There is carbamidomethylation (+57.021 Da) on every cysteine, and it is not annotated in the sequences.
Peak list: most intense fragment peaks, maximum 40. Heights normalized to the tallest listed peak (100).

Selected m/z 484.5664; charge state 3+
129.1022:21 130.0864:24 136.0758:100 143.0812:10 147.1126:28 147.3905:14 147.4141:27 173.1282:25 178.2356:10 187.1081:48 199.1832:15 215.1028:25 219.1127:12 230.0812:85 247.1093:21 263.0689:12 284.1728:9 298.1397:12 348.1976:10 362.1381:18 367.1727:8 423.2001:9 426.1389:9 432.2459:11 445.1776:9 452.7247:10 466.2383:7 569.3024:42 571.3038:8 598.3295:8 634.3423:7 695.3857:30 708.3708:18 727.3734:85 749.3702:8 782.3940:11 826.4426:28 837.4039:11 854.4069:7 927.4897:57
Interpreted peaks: 136.0758 is immonium Y; 727.3734 is y7; 927.4897 is y9; 187.1081 is int(VS); 569.3024 is y5; 147.1126 is y1; 826.4426 is y8; 215.1028 is int(DV); 130.0864 is y1-NH3; 129.1022 is y1-H2O; 247.1093 is b2-CH4SO; 362.1381 is int(M[Oxidation]DV); 263.0689 is int(M[Oxidation]D); 432.2459 is y4; 423.2001 is int(HAVD); 367.1727 is int(SAHA)
Likeliest peptide: YM[Oxidation]DVTVSAHAVDK
Assignment confidence: confident
Other possibilities: none found
Elemental formula: C62H98N16O22S | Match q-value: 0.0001 | Protein's organism: Trichoplusia ni

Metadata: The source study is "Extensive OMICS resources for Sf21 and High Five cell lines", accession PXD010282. The study covers Spodoptera frugiperda and Trichoplusia ni. Sample conditions: strain: High Five; material: cells; extract: tryptic peptides, high pH reversed-phase prefractionated; method: MaxQuant Andromeda peak list, HCD FTMS. Protease: trypsin. The peak lists were processed by MaxQuant, which moves fragments of known charge to their 1+ m/z.